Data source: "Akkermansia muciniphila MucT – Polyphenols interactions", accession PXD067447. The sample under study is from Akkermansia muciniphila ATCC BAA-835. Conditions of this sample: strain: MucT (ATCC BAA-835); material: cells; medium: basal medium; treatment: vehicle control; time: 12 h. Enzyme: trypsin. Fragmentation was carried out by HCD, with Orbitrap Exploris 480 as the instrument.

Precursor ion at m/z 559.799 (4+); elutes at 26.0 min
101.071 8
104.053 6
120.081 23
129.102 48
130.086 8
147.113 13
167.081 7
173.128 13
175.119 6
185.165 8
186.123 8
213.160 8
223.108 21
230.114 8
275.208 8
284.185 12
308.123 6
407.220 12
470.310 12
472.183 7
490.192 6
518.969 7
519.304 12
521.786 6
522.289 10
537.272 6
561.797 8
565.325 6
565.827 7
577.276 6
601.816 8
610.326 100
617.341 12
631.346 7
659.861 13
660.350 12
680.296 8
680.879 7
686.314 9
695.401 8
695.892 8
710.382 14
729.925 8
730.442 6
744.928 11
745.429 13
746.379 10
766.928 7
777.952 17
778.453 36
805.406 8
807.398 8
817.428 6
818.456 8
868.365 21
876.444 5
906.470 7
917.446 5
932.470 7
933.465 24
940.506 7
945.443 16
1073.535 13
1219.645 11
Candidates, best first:
1. EMTQLTLTVPYNDREAVKK	toss-up, 60%
2. EMTQLTITVPYNDREAVKK	long shot, 30%
Annotated peaks, taking the likeliest candidate:
101.071 imm Q
104.053 imm M
129.102 y(1)-H2O
130.086 y(1)-NH3
147.113 y(1)
275.208 y(2)
407.220 y(10)³⁺
472.183 b(4)-H2O
490.192 b(4)
561.797 y(9)²⁺
601.816 y(10)-NH3²⁺
610.326 y(10)²⁺
659.861 y(11)²⁺
686.314 b(6)-H2O
710.382 y(12)²⁺
766.928 y(13)²⁺
1219.645 y(10)